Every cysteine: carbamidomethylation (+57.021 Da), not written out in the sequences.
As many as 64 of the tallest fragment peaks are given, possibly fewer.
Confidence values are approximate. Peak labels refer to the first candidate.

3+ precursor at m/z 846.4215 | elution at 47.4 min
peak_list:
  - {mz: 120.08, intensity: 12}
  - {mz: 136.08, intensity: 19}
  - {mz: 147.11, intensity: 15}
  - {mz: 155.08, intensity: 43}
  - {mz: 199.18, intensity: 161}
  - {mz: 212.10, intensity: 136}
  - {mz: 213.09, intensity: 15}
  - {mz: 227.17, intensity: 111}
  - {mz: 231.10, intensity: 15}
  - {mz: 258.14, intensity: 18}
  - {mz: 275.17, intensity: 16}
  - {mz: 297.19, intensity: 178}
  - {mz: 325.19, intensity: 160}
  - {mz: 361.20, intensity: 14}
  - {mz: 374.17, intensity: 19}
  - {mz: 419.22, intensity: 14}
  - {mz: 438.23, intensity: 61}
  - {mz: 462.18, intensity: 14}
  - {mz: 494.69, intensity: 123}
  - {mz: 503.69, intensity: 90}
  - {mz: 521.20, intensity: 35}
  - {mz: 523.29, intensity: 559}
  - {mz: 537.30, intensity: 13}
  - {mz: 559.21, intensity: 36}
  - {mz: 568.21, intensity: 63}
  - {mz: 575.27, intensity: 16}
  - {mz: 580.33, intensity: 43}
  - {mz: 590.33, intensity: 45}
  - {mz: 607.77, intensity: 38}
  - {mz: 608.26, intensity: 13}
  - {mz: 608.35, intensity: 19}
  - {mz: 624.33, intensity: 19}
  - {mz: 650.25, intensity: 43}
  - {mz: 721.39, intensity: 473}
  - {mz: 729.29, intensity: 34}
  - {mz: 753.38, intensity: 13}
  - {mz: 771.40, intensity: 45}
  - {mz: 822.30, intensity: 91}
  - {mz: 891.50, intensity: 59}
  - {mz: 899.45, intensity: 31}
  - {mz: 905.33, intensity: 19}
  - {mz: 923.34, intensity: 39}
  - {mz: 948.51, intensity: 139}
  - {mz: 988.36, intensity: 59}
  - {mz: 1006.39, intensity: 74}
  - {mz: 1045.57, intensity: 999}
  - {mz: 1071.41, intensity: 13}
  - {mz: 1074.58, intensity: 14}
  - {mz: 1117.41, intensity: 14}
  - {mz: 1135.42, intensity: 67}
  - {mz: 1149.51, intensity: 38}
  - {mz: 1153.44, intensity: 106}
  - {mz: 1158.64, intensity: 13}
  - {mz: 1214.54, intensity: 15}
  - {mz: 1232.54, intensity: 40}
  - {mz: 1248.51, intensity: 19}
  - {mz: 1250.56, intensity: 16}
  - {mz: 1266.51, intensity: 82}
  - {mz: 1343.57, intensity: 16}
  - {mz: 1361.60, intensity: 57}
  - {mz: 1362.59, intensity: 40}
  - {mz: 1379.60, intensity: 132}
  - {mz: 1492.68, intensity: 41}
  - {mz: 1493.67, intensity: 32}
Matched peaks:
mz,ion
120.08,Imm-F
136.08,Imm-Y
147.11,y1
155.08,int. PG
199.18,a2
212.10,int. PGG
213.09,int. TE-H2O
227.17,b2
231.10,int. TE
258.14,y2-NH3
275.17,y2
325.19,int. IPGG
361.20,y6++
374.17,int. PFE
438.23,y3
521.20,int. PFEM[Oxidation]
523.29,y10++
537.30,y4
624.33,y5
650.25,int. PFEM[Oxidation]E
721.39,y6
948.51,y9
1045.57,y10
1149.51,b10
1232.54,b11-H2O
1250.56,b11
1361.60,b12-H2O
1379.60,b12
1492.68,b13
Likeliest peptide: IIPFEM[Oxidation]EGDTTEIPGGLPSVYQK
Conf.: 99%
Modifications: oxidation on M6
Bond coverage: 12 of 22
Protein: TBCC domain-containing protein 1 (TBCCD1, Q9NVR7)
Location: 470-492
Neutral mass: 2536.243 Da
Stretches of unproven order: P3-T10, G15-L17

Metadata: Sample origin: Homo sapiens. Peptide fragmentation: HCD.